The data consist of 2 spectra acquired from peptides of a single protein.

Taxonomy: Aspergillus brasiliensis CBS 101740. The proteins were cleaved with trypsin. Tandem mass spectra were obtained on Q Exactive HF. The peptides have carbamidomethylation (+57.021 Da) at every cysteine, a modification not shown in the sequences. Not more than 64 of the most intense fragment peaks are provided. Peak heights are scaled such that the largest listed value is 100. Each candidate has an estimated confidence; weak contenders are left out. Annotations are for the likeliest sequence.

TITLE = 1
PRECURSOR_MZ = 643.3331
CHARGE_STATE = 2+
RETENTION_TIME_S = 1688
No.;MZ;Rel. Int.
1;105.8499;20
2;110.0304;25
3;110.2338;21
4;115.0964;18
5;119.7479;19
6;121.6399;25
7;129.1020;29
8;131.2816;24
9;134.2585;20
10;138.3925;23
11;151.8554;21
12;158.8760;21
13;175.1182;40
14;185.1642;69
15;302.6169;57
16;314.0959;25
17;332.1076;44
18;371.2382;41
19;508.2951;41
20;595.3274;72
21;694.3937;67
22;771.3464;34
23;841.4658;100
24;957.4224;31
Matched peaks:
175.1182 → y1
314.0959 → b3-H2O
332.1076 → b3
371.2382 → y3
508.2951 → y4
595.3274 → y5
694.3937 → y6
841.4658 → y7
Proposed peptide: ESDIFVSHPVR
Reliability: 99%
Could also be: n/a

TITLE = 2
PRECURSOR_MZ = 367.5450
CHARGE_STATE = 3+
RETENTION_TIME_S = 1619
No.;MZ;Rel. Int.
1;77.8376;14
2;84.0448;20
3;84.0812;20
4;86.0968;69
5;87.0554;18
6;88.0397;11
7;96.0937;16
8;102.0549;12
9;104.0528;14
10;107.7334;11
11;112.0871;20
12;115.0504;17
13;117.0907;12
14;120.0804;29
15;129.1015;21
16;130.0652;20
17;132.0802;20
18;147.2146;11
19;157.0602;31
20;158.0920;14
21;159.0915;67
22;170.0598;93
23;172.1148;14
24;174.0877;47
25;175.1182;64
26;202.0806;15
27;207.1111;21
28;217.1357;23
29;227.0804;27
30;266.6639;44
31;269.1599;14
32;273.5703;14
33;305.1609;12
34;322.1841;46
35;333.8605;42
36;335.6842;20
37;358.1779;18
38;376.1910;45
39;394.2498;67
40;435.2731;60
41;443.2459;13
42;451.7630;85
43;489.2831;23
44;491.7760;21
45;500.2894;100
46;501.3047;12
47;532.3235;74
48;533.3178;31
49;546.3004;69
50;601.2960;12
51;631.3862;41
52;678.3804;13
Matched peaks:
86.0968 → L/I immonium
88.0397 → D immonium
112.0871 → R-NH3 immonium
120.0804 → F immonium
158.0920 → y1-NH3
175.1182 → y1
305.1609 → y2-NH3
322.1841 → y2
333.8605 → y8^3
394.2498 → y6^2
435.2731 → y3
443.2459 → y7-NH3^2
451.7630 → y7^2
491.7760 → y8-NH3^2
500.2894 → y8^2
631.3862 → y5
Proposed peptide: TPDRPVIFR
Reliability: 99%
Could also be: n/a

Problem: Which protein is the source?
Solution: Uncharacterized protein (ASPBRDRAFT_129606, A0A1L9UDM2).

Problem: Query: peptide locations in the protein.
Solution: TPDRPVIFR (383-391), ESDIFVSHPVR (421-431).

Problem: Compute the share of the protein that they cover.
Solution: Out of 691 residues, 20; that is 3%.